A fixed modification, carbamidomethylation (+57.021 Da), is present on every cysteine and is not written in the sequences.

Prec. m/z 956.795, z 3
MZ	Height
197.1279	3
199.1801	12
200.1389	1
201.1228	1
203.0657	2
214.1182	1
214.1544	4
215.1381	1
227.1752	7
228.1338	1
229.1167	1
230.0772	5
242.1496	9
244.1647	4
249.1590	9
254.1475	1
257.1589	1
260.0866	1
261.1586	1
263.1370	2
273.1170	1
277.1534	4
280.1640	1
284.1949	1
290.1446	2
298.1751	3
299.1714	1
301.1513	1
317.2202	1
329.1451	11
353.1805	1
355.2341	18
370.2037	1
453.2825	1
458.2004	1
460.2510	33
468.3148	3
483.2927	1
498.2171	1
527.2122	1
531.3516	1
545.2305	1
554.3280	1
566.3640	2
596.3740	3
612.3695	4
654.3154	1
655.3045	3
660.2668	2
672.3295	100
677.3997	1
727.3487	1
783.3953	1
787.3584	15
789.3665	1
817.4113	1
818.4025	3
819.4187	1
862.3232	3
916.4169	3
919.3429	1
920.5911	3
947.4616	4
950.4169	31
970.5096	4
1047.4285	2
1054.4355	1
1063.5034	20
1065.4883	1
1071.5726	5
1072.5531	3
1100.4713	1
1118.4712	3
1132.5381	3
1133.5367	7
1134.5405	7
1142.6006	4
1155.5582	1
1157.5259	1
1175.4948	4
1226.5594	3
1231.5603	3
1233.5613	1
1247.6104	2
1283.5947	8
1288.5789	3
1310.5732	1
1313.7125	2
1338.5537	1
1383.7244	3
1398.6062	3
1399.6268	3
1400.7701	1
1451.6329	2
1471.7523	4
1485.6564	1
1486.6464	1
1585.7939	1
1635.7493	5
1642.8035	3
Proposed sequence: LLQLGAKPVTCSDSDGYIYDPDGIDR [50%] or LIQLGAKPVTCSDSDGYIYDPDGIDR [50%]
The sequence fits with Ile and with Leu.
Neutral mass: 2867.363 Da
Assigned peaks (best match): 672.33 y6; 460.25 y4; 950.42 y8; 1063.50 y9; 355.23 b3; 787.36 y7; 199.18 a2; 242.15 int. LQ; 249.16 int. YI-CO; 1283.59 y11; 227.18 b2; 277.15 int. YI; 214.15 int. LQ-CO; 468.31 b4; 1226.56 y10; 655.30 y6-NH3; 596.37 b6; 1398.61 y12; 197.13 int. PV; 1642.80 b16; 1383.72 b13; 298.18 int. PVT; 920.59 b9; 290.14 y2; 203.07 int. SD; 660.27 int. PVTCSD; 1485.66 y13; 200.14 int. AK; 654.32 y6-H2O; 273.12 y2-NH3; 260.09 int. SDG; 1585.79 b15; 498.22 int. PDGID; 299.17 int. QLG; 280.16 int. PVT-H2O; 257.16 int. GAK; 201.12 int. VT; 1233.56 b23(2+); 229.12 int. ID

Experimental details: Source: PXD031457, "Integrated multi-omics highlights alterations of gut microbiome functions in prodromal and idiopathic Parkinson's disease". Recorded for this sample: organism: human gut metagenome; material: feces. Protease for the digest: trypsin. MS/MS acquired on Q Exactive HF.